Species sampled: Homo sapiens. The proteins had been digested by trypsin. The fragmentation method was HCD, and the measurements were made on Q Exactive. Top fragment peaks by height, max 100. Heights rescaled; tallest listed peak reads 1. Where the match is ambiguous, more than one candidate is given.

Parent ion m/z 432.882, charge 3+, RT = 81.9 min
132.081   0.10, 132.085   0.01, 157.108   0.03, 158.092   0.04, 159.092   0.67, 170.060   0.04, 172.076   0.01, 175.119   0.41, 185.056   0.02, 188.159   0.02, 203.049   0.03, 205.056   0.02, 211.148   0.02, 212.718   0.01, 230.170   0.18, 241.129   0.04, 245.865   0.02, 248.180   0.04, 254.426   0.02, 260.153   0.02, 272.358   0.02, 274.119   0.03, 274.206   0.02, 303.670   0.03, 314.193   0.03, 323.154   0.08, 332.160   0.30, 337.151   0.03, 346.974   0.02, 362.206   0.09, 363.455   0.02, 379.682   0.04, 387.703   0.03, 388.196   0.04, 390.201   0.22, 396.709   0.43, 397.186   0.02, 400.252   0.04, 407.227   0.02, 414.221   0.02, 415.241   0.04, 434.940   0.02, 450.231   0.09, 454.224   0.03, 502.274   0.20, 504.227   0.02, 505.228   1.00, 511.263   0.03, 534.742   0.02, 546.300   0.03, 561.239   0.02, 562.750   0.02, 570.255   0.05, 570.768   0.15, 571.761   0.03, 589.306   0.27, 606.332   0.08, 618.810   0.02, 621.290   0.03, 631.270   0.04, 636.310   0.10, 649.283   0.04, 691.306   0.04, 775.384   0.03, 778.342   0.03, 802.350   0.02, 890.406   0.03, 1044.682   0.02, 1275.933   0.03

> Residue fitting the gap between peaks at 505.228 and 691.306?
Subtraction gives 186.078, which matches the residue mass of tryptophan (W) (186.079).

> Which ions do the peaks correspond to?
y1-H2O: 157.108
y1-NH3: 158.092
immonium W: 159.092
y1: 175.119
tag ion: 230.170
y4(2+): 260.153
internal WS: 274.119
y5(2+): 303.670
y2-NH3: 314.193
a1: 362.206
y6-H2O(2+): 387.703
y6-NH3(2+): 388.196
b1: 390.201
y6(2+): 396.709
y3-NH3: 415.241
y7(2+): 454.224
y4-NH3: 502.274
b2: 505.228
y5-NH3: 589.306
y5: 606.332
b3: 691.306
y6-NH3: 775.384
b4: 778.342
y7-NH3: 890.406

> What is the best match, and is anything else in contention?
[+229.1629]-C[+57.0215]DWSSTRR
Confidence: confident, 99%

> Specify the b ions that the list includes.
b1, b2, b3 and b4.

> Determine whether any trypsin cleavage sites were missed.
1, after R7.